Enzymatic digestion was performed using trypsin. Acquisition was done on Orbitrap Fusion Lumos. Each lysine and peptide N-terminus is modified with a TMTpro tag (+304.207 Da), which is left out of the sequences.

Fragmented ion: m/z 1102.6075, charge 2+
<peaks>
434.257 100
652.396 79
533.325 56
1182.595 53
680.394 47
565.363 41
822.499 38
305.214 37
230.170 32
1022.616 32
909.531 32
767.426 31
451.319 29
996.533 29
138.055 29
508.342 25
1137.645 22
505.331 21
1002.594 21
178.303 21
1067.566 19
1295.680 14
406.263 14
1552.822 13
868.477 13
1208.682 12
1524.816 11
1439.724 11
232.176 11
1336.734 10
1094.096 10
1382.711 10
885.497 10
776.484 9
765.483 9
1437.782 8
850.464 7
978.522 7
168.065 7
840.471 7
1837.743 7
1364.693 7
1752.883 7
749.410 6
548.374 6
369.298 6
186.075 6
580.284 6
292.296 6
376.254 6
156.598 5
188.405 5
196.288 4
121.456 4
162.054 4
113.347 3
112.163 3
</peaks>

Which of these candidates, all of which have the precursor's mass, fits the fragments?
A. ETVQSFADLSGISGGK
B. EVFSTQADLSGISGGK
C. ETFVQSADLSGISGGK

Answer B: EVFSTQADLSGISGGK. Matched ions (b and y): 18 for A, 25 for B and 18 for C.

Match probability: 99%
Identified fragments: 305.214 (tag ion), 406.263 (a1), 434.257 (b1), 451.319 (y1), 505.331 (a2), 508.342 (y2), 533.325 (b2), 565.363 (y3), 652.396 (y4), 680.394 (b3), 749.410 (b4-18), 765.483 (y5), 767.426 (b4), 822.499 (y6), 850.464 (b5-18), 868.477 (b5), 909.531 (y7), 978.522 (b6-18), 996.533 (b6), 1022.616 (y8), 1067.566 (b7), 1094.096 (precursor-17^2+), 1137.645 (y9), 1182.595 (b8), 1208.682 (y10), 1295.680 (b9), 1336.734 (y11), 1364.693 (b10-18), 1382.711 (b10), 1437.782 (y12), 1439.724 (b11), 1524.816 (y13), 1552.822 (b12)